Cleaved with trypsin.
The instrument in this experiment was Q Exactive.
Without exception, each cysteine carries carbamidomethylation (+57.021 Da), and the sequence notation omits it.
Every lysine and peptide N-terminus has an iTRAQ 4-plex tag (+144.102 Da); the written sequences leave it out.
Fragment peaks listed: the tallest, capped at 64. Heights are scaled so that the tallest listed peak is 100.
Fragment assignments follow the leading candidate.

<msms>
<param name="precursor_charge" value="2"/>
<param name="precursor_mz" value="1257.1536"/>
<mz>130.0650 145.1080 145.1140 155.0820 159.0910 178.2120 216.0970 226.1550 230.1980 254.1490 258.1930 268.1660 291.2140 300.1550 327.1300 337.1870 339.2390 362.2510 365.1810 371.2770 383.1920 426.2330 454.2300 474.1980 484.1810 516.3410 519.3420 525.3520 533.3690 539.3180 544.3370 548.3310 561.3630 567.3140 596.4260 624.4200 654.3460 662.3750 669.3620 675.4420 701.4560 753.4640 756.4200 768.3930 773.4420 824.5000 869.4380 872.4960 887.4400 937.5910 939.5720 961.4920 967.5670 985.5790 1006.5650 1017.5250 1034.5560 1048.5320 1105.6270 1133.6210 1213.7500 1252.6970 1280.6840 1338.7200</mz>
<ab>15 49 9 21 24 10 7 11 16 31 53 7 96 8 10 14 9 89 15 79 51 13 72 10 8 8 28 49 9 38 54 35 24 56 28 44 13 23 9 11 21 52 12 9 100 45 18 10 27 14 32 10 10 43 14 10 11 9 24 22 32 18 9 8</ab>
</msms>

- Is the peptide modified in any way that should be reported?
  No, nothing to report.

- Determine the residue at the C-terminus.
  That is lysine (K).

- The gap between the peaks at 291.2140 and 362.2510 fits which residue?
  The two peaks differ by 71.0370; this matches alanine (A), residue mass 71.0371.

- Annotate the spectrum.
  291.2140 is y1; 362.2510 is y2; 548.3310 is y3; 662.3750 is y4; 961.4920 is y8; 1048.5320 is y9; 258.1930 is b1; 561.3630 is b3; 773.4420 is b5; 1034.5560 is b7; 1133.6210 is b8; 1280.6840 is b9; 669.3620 is b10++; 869.4380 is b15++; 887.4400 is y7-NH3; 544.3370 is b3-NH3; 756.4200 is b5-NH3; 1017.5250 is b7-NH3; 768.3930 is b12-NH3++; 230.1980 is a1; 533.3690 is a3; 1006.5650 is a7; 1105.6270 is a8; 1252.6970 is a9; 216.0970 is internal SGA; 327.1300 is internal PDN; 474.1980 is internal PDNF; 159.0910 is imm. W; 145.1080 is cleaved tag

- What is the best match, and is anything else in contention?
  1. IFRPDNFVFGQSGAGNNWAK | high, 99%

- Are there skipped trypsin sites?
  Count: 0.

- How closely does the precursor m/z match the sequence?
  The deviation from the calculated m/z of 1257.1500 is +2.8 ppm.